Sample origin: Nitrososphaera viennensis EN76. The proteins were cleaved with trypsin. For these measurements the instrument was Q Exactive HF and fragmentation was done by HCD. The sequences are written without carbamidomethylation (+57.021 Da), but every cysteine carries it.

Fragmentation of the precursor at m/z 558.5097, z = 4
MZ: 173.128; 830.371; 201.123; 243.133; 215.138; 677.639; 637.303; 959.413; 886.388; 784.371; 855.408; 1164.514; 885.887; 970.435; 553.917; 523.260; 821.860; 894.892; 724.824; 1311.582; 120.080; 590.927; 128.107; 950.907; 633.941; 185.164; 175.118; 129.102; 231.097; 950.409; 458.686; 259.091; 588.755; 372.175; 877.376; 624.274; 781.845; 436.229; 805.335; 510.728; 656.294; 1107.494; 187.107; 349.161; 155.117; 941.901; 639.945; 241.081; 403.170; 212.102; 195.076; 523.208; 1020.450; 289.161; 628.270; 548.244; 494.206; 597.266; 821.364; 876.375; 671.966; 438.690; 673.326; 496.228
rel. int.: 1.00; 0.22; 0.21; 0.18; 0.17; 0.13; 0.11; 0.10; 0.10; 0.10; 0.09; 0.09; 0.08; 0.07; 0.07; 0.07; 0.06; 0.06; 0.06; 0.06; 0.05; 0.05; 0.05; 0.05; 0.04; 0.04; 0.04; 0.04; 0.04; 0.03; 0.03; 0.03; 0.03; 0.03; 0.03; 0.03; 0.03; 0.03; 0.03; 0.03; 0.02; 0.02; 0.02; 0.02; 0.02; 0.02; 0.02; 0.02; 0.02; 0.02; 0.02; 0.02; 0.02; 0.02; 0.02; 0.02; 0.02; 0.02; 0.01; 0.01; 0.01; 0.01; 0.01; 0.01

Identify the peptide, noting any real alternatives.
  TVIEEPNHFGHDAFNSFNR, 99%

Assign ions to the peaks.
  120.08 Imm-F
  173.13 a2
  175.12 y1
  201.12 b2
  212.10 int(PN)
  215.14 int(IE-CO)
  231.10 int(EE-CO)
  241.08 int(EE-H2O)
  243.13 int(IE)
  259.09 int(EE)
  289.16 y2
  349.16 int(PNH)
  372.18 int(IEE)
  436.23 y3
  496.23 int(PNHF)
  523.26 y4
  553.92 y14+++
  637.30 y5
  639.95 y16+++
  656.29 y11++
  677.64 y17+++
  724.82 y12++
  781.85 y13++
  784.37 y6
  821.36 y14-H2O++
  821.86 y14-NH3++
  830.37 y14++
  855.41 y7
  885.89 y15-H2O++
  886.39 y15-H2O++ M+1
  894.89 y15++
  950.41 y16-H2O++
  950.91 y16-NH3++
  959.41 y16++
  970.44 y8
  1020.45 b18-NH3++
  1107.49 y9
  1164.51 y10
  1311.58 y11

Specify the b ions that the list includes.
b2.

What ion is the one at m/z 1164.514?
m/z 1164.514 is y10: the last 10 residues (GHDAFNSFNR), charge 1+.

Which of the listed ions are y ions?
y1, y2, y3, y4, y5, y6, y7, y8, y9, y10, y11, y12, y13, y14, y15, y16 and y17.

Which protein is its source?
Large ribosomal subunit protein uL15 (rpl15p, A0A060HG71), residues 47 to 65.